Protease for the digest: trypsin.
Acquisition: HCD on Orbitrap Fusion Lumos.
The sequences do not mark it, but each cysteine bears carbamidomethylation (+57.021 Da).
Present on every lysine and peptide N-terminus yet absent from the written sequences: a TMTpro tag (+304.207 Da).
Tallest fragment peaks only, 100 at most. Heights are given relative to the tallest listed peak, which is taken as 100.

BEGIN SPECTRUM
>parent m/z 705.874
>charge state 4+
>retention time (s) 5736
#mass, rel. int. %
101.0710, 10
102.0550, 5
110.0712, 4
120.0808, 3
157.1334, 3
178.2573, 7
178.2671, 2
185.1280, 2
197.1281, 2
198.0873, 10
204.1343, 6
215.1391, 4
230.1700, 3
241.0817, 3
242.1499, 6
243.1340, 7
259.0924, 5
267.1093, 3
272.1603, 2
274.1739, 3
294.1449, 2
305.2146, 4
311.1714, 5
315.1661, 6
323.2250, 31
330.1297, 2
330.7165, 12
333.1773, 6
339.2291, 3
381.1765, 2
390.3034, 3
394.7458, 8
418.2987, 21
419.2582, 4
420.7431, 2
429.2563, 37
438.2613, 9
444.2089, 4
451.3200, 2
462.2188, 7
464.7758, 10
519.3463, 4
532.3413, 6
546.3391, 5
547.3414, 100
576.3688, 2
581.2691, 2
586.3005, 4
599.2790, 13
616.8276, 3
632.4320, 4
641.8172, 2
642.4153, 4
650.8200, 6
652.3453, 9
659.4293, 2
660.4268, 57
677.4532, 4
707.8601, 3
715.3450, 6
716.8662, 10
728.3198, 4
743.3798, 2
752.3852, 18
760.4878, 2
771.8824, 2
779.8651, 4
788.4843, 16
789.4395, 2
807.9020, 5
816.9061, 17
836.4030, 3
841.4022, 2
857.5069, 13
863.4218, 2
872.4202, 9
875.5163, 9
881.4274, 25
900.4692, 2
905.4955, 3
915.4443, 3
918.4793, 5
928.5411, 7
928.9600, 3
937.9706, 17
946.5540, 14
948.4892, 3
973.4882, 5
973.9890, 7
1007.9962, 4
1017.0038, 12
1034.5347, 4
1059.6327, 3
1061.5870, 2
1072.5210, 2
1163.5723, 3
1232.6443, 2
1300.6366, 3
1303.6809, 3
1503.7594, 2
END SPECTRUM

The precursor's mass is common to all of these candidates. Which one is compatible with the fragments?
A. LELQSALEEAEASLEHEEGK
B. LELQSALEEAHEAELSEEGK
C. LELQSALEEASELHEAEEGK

Answer: A
In terms of matched b and y ions, the counts are 20 for A, 16 for B and 16 for C.

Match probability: 0.99
Labelled peaks:
y1	451.3200
y8	1232.6443
y8^2+	616.8276
y9	1303.6809
y9^2+	652.3453
y10^2+	716.8662
y11	1503.7594
y11^2+	752.3852
y12^2+	816.9061
y13^2+	881.4274
y14^2+	937.9706
y15^2+	973.4882
y16^2+	1017.0038
b1	418.2987
b2	547.3414
b3	660.4268
b4	788.4843
b5	875.5163
b6	946.5540
b7	1059.6327
y10-18^2+	707.8601
y11-18^2+	743.3798
y12-18^2+	807.9020
y13-18^2+	872.4202
y14-18^2+	928.9600
y16-18^2+	1007.9962
y17-17^2+	1072.5210
b3-18	642.4153
b5-18	857.5069
b6-18	928.5411
a1	390.3034
a2	519.3463
a3	632.4320
a4	760.4878
AL-28 internal	157.1334
AL internal	185.1280
EL-28 internal	215.1391
EE-18 internal	241.0817
LQ internal	242.1499
EL internal	243.1340
EE internal	259.0924
EH internal	267.1093
SAL internal	272.1603
EEA internal	330.1297
imm(Q)	101.0710
imm(E)	102.0550
imm(H)	110.0712
whole tag	305.2146
y15^2+ iso1	973.9890